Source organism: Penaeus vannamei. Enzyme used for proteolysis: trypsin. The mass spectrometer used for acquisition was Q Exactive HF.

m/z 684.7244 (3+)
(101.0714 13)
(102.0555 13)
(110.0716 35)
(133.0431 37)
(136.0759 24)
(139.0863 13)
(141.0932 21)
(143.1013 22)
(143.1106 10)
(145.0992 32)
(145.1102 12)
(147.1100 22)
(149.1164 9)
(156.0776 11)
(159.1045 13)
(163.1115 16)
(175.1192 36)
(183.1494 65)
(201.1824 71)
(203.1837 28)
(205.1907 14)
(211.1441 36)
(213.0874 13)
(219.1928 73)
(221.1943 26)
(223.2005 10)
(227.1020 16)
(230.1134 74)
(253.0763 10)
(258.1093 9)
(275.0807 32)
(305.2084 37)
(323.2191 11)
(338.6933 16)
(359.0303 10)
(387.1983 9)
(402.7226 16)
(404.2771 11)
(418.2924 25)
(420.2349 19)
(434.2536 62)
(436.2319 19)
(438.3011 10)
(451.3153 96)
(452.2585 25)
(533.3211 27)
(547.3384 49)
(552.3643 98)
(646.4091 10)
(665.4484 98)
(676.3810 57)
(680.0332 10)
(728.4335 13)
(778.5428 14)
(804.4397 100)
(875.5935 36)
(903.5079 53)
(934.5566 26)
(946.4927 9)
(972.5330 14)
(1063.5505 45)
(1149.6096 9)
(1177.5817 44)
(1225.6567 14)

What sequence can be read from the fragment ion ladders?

With m/z 684.7244 and charge 3+, the precursor has a neutral mass of 2051.151 Da.

For the y series, read from the C-terminus and start from water plus a proton (19.018):
y1 451.3153: +432.2975 = K(+304.21)
y2 552.3643: +101.0490 = T
y3 665.4484: +113.0841 = L/I
y5 875.5935: +210.1451 = a gap consistent with L/I + P
From: last y ion; to: whole peptide (MH+); difference: 1176.57 = residues left unassigned

b-ion series, N-terminus onward, starting at 1.007 (a proton):
b1 434.2536: +433.2463 = E with the terminal +304.21
b2 547.3384: +113.0848 = L/I
b3 676.3810: +129.0426 = E
b4 804.4397: +128.0587 = Q
b5 903.5079: +99.0682 = V
b6 1063.5505: +160.0426 = C(+57.02)
b7 1177.5817: +114.0312 = N

Together the steps give (itraq8)-ELEQVC(cam)N[gap 210.1451]LTK(itraq8), with each open stretch written as its mass. Read L as L or I.

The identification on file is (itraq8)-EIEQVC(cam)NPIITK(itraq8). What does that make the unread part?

210.1451: PI, 210.137 by calculation
Its calculated mass is 2051.155 Da, and the precursor gives 2051.151.

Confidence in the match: secure, 99%
Peak annotations: 101.0714 Imm-Q | 102.0555 Imm-E | 133.0431 Imm-C(cam) | 434.2536 b1 | 438.3011 y5^2+ | 451.3153 y1 | 547.3384 b2 | 552.3643 y2 | 665.4484 y3 | 676.3810 b3 | 804.4397 b4 | 875.5935 y5 | 903.5079 b5 | 1063.5505 b6 | 1177.5817 b7